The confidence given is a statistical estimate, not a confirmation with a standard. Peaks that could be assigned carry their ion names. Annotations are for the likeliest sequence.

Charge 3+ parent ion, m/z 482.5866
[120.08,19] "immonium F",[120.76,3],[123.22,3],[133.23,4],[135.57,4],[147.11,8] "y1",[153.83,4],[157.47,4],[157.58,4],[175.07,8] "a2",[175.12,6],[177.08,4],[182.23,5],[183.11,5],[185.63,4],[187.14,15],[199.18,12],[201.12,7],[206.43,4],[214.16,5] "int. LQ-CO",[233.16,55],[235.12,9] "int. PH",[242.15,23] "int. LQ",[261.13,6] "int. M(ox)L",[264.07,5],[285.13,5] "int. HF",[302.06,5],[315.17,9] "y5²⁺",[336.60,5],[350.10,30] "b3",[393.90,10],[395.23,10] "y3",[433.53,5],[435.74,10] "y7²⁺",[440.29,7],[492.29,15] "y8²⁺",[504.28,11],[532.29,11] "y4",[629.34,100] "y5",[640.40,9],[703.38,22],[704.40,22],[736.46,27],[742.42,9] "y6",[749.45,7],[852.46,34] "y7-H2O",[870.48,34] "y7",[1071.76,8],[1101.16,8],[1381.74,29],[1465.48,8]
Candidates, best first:
* DSM(ox)LLQLPHFTK (prob. 99%)
PTMs: oxidation on M3; Elemental formula: C65H104N16O19S; Theoretical neutral mass: 1444.7384 Da; Intensity explained: 51%; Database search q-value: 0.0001

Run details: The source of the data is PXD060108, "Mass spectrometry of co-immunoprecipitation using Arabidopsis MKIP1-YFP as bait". The material is from Arabidopsis thaliana. Sample conditions: strain: Col-0; extract: anti-YFP co-immunoprecipitate. Proteolysis was carried out with trypsin. What were the spectra measured on? Q Exactive. Fragment peaks have been charge-reduced to 1+ wherever their charge could be determined.